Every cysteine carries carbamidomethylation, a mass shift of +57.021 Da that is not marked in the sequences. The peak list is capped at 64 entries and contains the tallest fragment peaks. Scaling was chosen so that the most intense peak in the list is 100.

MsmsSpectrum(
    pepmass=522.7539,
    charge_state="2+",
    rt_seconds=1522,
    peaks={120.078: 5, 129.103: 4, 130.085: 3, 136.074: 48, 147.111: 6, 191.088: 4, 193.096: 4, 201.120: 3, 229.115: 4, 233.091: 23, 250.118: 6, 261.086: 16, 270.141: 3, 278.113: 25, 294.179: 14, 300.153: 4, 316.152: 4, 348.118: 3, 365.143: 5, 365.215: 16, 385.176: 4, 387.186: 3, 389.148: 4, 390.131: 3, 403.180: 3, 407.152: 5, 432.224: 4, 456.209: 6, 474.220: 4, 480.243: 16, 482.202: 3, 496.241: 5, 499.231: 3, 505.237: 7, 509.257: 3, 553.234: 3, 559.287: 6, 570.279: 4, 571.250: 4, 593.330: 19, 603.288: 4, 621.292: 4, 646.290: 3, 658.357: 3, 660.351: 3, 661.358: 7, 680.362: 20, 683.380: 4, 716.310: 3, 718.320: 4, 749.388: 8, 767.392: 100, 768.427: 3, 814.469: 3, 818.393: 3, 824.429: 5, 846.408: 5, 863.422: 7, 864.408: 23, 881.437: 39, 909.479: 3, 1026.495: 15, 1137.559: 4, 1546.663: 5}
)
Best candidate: YNSSLDAFK - 99%
Calculated mass: 1043.4924 Da
Measured neutral mass: 1043.493 Da
Ion assignments:
  120.078 immonium F
  129.103 y1-H2O
  130.085 y1-NH3
  136.074 immonium Y
  147.111 y1
  250.118 a2
  261.086 b2-NH3
  278.113 b2
  294.179 y2
  300.153 int LDA
  348.118 b3-NH3
  365.143 b3
  365.215 y3
  387.186 int SLDA
  403.180 int SSLD
  432.224 y8-H2O^2
  480.243 y4
  593.330 y5
  680.362 y6
  749.388 y7-H2O
  767.392 y7
  863.422 y8-H2O
  864.408 y8-NH3
  881.437 y8

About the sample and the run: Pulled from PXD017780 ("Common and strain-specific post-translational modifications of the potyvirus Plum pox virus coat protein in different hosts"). Conditions of this sample: material: purified virions; extract: phosphopeptide enrichment (IMAC). Proteolytic enzyme: trypsin. Run on TripleTOF 5600.